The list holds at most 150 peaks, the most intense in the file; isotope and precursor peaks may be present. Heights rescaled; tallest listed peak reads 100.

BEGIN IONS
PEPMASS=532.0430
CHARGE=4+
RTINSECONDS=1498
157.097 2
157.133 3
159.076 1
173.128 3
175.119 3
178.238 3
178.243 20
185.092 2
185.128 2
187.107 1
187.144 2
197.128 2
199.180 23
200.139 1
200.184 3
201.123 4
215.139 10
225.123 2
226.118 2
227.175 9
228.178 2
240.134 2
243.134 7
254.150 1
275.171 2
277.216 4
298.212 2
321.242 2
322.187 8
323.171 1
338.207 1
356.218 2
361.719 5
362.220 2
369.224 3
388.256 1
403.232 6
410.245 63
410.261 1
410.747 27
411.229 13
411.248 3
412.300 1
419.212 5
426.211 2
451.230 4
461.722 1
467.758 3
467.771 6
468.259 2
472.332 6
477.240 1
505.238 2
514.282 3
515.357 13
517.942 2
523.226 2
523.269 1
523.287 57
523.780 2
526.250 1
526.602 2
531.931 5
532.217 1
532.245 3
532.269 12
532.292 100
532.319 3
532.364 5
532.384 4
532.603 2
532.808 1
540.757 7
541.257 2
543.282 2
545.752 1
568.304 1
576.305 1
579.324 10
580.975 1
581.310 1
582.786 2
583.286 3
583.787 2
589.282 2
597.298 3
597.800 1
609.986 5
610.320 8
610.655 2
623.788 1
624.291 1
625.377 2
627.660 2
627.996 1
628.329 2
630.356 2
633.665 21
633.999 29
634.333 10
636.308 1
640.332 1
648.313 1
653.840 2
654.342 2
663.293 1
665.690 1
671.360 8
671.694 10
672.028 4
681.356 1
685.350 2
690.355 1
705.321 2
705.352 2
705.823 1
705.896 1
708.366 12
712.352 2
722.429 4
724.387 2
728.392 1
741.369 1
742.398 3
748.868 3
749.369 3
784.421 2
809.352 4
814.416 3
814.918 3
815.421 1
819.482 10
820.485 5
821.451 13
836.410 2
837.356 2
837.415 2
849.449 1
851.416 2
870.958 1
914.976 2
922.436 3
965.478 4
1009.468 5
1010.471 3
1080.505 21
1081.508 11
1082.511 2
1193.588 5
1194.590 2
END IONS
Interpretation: ILASLGDRLHDDPPQKPPR 99%
Modified residues: none
Calculated mass: 2124.1440 Da
Error: -0.5 ppm
Share of listed intensity explained: 35%
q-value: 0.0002
Species: Homo sapiens
Measured neutral mass: 2124.143 Da
Order not shown by the fragments: G6-D7, R8-D11, Q15-K16
Ion assignments:
mz,ion
175.12,y1
369.22,y3
625.38,y5
722.43,y6
361.72,y6 2+
819.48,y7
410.25,y7 2+
467.76,y8 2+
728.39,y12 2+
814.42,y14 2+
543.28,y14 3+
870.96,y15 2+
580.98,y15 3+
609.99,y16 3+
633.67,y17 3+
671.36,y18 3+
227.18,b2
298.21,b3
653.84,b12 2+
199.18,a2
323.17,int. PPQ
200.18,a2 isotope
228.18,b2 isotope
362.22,y6 2+ isotope
410.75,y7 2+ isotope
411.25,y7 2+ 2nd isotope
468.26,y8 2+ isotope
581.31,y15 3+ isotope
610.32,y16 3+ isotope
610.66,y16 3+ 2nd isotope
634.00,y17 3+ isotope
634.33,y17 3+ 2nd isotope
654.34,b12 2+ isotope
671.69,y18 3+ isotope
672.03,y18 3+ 2nd isotope
814.92,y14 2+ isotope
815.42,y14 2+ 2nd isotope
820.49,y7 isotope
Further peaks fit a co-eluting peptide: ELLEKEFR (2+), giving b2 243.13, y2 322.19, b3 356.22, y3 451.23, y4 579.32, y5 708.37, b6 742.40, y6 821.45

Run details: The sample was sourced from Homo sapiens. Recorded for this sample: material: post mortem brain cortex. Proteolysis was carried out with trypsin. Mass spectrometer Orbitrap Fusion Lumos, fragmentation HCD.